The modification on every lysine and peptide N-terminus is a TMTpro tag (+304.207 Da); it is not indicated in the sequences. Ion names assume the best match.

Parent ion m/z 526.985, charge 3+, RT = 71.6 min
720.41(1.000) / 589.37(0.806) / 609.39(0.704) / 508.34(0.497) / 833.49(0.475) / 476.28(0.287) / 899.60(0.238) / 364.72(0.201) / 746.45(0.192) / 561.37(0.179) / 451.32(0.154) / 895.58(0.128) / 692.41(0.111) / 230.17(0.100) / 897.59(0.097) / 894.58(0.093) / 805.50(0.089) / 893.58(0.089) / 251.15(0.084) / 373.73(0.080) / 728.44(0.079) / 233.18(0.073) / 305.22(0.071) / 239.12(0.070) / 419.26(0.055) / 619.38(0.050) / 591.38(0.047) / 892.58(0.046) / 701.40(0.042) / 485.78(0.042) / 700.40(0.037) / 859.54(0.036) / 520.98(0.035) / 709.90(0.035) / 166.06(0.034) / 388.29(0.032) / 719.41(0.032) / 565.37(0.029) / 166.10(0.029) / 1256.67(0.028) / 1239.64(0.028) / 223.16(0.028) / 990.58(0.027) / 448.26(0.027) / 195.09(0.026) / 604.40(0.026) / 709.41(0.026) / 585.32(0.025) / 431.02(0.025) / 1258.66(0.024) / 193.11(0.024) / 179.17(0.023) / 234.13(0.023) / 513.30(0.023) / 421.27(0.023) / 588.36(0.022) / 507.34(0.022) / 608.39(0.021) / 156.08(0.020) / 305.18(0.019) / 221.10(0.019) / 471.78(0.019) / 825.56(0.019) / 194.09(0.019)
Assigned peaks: [(451.32, "y1 +K"), (508.34, "y2 +G"), (609.39, "y3 +T"), (746.45, "y4 +H"), (373.73, "y4 2+"), (859.54, "y5 +L"), (990.58, "y6 +M"), (419.26, "b1 +N"), (476.28, "b2 +G"), (589.37, "b3 +L"), (720.41, "b4 +M"), (833.49, "b5 +L"), (485.78, "b6 2+ +H"), (591.38, "y3-H2O"), (728.44, "y4-H2O"), (364.72, "y4-H2O 2+"), (421.27, "y5-H2O 2+"), (561.37, "a3"), (692.41, "a4"), (805.50, "a5"), (520.98, "p-H2O 3+"), (221.10, "int. HT-H2O"), (223.16, "int. LH-CO"), (239.12, "int. HT"), (251.15, "int. LH"), (305.22, "cleaved tag")]
Best hit: NGLMLHTGK
Certainty: high, 99%
Monoisotopic mass: 1577.9209 Da | Explained intensity: 76% | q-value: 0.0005 | Neutral mass: 1577.933 Da | Residues whose order the peaks leave open: none

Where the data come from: Sample organism: Mus musculus. Conditions of this sample: run type: fraction series; material: hippocampus; fraction: 15. Proteins were cut into peptides with trypsin. MS instrument: Orbitrap Exploris 480 | fragmentation: HCD.